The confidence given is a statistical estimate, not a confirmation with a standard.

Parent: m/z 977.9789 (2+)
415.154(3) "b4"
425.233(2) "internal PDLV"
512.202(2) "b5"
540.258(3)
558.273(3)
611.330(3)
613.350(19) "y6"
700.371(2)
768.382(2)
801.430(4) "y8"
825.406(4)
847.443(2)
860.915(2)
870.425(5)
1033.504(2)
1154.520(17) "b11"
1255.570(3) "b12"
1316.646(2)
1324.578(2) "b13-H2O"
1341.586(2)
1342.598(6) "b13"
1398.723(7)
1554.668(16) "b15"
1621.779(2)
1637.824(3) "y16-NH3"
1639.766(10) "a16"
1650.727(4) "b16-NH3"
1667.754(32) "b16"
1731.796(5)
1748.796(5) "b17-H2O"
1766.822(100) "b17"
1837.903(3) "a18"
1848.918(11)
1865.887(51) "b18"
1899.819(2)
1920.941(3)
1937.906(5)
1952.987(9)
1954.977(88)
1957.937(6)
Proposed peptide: NDANPATHSFVTSPDLVVA, high, 99%
Modified residues: none; Cleavages seen: 9 of 18; Protein match: Aconitate hydratase, mitochondrial (PDIGIT_LOCUS11642, A0A9W4UKW9); Organism: Periconia digitata; Observed mass: 1953.943 Da; Termini: one end was not made by the enzyme

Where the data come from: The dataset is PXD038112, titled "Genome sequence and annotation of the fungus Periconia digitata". The biological material was derived from Periconia digitata. Mycelium ground in liquid nitrogen, sequential Tris/NaCl/urea/guanidine extraction, reduction, alkylation, trypsin digestion, C18 cleanup; nanoUHPLC timsTOF Pro PASEF DDA, Aurora C18 column, 57 min gradient. Conditions of this sample: strain: Y3 (CNCM I-4278); material: mycelium. The proteins underwent trypsin digestion. The data come from timsTOF Pro.